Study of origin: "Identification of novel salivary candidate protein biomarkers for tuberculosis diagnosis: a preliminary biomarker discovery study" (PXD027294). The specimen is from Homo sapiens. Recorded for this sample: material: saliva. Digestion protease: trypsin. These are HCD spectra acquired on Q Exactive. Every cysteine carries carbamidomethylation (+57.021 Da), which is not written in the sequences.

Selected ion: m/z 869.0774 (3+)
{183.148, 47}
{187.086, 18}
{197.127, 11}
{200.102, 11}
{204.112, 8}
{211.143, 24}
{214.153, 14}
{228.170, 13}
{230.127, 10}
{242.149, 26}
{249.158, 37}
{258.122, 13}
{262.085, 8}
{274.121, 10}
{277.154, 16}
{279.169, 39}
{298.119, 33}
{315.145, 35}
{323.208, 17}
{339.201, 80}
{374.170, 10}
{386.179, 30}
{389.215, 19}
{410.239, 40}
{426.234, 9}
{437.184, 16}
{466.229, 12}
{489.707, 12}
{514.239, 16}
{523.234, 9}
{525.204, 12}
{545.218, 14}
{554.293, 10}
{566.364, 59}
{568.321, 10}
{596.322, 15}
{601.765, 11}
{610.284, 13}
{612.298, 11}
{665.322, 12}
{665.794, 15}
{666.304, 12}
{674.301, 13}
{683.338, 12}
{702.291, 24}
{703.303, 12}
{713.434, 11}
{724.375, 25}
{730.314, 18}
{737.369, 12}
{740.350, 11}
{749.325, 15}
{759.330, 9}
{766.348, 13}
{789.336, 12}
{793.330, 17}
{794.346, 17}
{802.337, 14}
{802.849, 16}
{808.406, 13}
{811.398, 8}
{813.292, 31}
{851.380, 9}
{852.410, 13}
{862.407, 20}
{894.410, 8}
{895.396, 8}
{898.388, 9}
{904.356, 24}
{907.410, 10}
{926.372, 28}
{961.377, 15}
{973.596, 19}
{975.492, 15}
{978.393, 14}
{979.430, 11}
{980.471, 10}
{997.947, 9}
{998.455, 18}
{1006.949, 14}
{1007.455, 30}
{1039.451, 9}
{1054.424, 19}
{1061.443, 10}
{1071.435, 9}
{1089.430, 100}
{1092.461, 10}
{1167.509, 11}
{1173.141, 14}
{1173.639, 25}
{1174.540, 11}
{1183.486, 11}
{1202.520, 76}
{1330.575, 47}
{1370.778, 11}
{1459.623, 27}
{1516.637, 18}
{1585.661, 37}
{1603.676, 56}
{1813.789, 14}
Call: YLCGAHSDGQLQEGSPIQAWQLF, 99%
Calculated mass: 2604.2067 Da | Matched intensity: 51% | Protein: Polymeric immunoglobulin receptor (PIGR, P01833) | Protein positions: 323-345 | Observed mass: 2604.210 Da | Stretches of unproven order: Y1-L2, G4-H6, P16-I17, Q18-A19, W20-Q21, L22-F23
Labelled peaks:
* 249.158 = a2
* 277.154 = b2
* 279.169 = y2
* 339.201 = int. PIQ
* 386.179 = int. QAW
* 389.215 = y3-H2O
* 410.239 = int. PIQA
* 426.234 = int. SPIQ
* 437.184 = b3
* 514.239 = int. QAWQ
* 545.218 = b10(2+)
* 601.765 = b11(2+)
* 665.794 = b12(2+)
* 674.301 = a6
* 702.291 = b6
* 724.375 = int. PIQAWQ
* 730.314 = b13(2+)
* 789.336 = b7
* 793.330 = b15-H2O(2+)
* 802.337 = b15(2+)
* 904.356 = b8
* 907.410 = b17(2+)
* 961.377 = b9
* 997.947 = b19-H2O(2+)
* 998.455 = b19-NH3(2+)
* 1006.949 = b19(2+)
* 1007.455 = b19(2+) isotope
* 1061.443 = a10
* 1071.435 = b10-H2O
* 1089.430 = b10
* 1202.520 = b11
* 1330.575 = b12
* 1459.623 = b13
* 1516.637 = b14
* 1585.661 = b15-H2O
* 1603.676 = b15
* 1813.789 = b17